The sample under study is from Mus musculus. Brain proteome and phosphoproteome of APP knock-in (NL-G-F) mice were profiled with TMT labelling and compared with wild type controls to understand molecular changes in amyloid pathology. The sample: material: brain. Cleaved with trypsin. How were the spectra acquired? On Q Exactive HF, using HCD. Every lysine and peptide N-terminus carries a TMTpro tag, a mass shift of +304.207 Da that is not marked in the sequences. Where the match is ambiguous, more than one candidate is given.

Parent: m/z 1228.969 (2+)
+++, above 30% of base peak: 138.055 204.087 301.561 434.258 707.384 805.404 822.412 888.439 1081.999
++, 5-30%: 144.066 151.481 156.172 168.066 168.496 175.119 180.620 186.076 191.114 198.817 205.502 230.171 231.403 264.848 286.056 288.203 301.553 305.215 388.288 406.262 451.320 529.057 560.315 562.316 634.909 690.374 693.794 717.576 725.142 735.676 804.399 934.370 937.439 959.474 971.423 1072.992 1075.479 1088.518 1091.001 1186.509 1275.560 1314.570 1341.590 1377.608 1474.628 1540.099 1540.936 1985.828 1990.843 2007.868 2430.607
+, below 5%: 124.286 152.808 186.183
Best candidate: EQQDT[Phospho]AES[Phospho]S[Phospho]DDFGSQLR
Probability correct: 98%
Runners-up: none in contention
Formula: C84[13C]7H145N24[15N]2O47P3
Calculated monoisotopic mass: 2455.9144 Da
Organism: Mus musculus
Order not shown by the fragments: T5-S9, G13-Q15
Labelled peaks: 707.384: y6; 822.412: y7; 434.258: b1; 805.404: b4; 888.439: b5-H3PO4; 175.119: y1; 562.316: b2; 305.215: intact tag; 560.315: y5; 406.262: a1; 690.374: b3; 1088.518: b7-H3PO4; 288.203: y2; 959.474: b6-H3PO4; 804.399: y7-H2O; 937.439: y8